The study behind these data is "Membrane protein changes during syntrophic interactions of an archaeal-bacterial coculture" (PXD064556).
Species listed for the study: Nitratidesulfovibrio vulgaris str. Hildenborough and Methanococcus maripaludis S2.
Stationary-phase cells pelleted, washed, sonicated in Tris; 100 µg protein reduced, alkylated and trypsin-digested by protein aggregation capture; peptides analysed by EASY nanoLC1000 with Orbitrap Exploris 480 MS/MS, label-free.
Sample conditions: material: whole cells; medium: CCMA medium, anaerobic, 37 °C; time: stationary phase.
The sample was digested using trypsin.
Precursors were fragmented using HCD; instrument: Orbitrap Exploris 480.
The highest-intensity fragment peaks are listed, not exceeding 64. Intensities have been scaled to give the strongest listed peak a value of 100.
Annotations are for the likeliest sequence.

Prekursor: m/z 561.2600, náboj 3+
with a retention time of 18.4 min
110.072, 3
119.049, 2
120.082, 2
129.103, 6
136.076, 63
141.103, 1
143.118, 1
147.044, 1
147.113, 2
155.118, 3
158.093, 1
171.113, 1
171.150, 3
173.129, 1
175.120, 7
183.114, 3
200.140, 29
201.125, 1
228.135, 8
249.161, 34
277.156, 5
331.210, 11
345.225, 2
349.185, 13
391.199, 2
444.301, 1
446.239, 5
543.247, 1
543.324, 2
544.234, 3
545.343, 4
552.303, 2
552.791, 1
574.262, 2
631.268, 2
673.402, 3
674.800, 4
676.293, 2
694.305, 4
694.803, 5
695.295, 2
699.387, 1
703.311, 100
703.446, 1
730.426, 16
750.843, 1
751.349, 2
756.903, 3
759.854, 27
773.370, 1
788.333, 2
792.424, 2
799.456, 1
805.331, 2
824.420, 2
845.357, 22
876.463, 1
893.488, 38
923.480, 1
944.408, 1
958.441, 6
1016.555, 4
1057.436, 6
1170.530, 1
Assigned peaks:
m/z 175.120: y1+
m/z 349.185: y3+
m/z 676.293: y6+
m/z 805.331: y7+
m/z 574.262: y9++
m/z 674.800: y11++
m/z 703.311: y12++
m/z 759.854: y13++
m/z 277.156: b2+
m/z 158.093: y1-NH3+
m/z 544.234: y5-NH3+
m/z 944.408: y8-NH3+
m/z 694.305: y12-H2O++
m/z 694.803: y12-NH3++
m/z 750.843: y13-H2O++
m/z 249.161: a2+
m/z 143.118: int(LG-CO)
m/z 171.113: int(LG)
m/z 136.076: immonium Y
m/z 751.349: y13-H2O++ 13C
Top candidate: YLGSNWREDPDSSR
Certainty: confident, 99%
Also possible: n/a
Molecular formula: C71H104N22O26; Error: +5.3 ppm; Matched intensity: 57%; Cleavages seen: 8 of 13; From protein: glycogen phosphorylase (DVU_2349, Q729K1); Residues whose order the peaks leave open: S4-N5, W6-R7, D9-D11